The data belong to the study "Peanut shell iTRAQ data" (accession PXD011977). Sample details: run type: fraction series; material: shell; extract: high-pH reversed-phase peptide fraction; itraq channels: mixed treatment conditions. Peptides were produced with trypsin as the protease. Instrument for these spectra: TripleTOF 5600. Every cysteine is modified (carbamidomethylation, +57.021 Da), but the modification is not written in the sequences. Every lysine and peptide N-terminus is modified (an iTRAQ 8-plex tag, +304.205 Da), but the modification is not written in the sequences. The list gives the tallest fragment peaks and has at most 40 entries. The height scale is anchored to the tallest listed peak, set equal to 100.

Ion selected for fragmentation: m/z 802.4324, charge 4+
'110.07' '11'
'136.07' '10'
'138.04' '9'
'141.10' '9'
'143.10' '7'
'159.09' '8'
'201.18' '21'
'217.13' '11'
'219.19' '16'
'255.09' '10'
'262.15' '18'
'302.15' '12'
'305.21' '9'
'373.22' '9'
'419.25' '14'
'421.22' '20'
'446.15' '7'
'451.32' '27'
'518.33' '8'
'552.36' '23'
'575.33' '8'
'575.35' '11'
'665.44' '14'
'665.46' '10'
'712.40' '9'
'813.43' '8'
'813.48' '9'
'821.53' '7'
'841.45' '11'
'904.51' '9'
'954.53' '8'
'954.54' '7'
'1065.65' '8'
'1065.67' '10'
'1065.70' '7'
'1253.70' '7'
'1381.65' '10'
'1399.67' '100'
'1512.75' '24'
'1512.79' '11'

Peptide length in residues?
A total of 23 residues.

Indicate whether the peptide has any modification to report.
No, none.

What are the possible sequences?
NVGHEISENDLLQLFQPFGVITK
P(correct): 99%

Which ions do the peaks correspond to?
{"1399.67": "b10", "451.32": "y1", "1512.75": "b11", "552.36": "y2", "421.22": "b5 2+", "419.25": "b1", "302.15": "PFG internal", "110.07": "imm. H", "841.45": "b5", "575.35": "b3", "1381.65": "b10-H2O", "665.46": "y3", "1065.67": "y7", "305.21": "whole tag", "712.40": "b4", "954.53": "b6", "518.33": "b2", "813.43": "b12 2+", "821.53": "y5", "446.15": "SEND internal"}

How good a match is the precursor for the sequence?
The deviation from the calculated m/z of 802.4472 is -18.4 ppm.

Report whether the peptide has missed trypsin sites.
No, none.

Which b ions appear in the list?
b1, b2, b3, b4, b5, b6, b10, b11 and b12.

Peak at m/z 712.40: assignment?
m/z 712.40 is due to b4, that is, the first 4 residues (NVGH), charge 1+.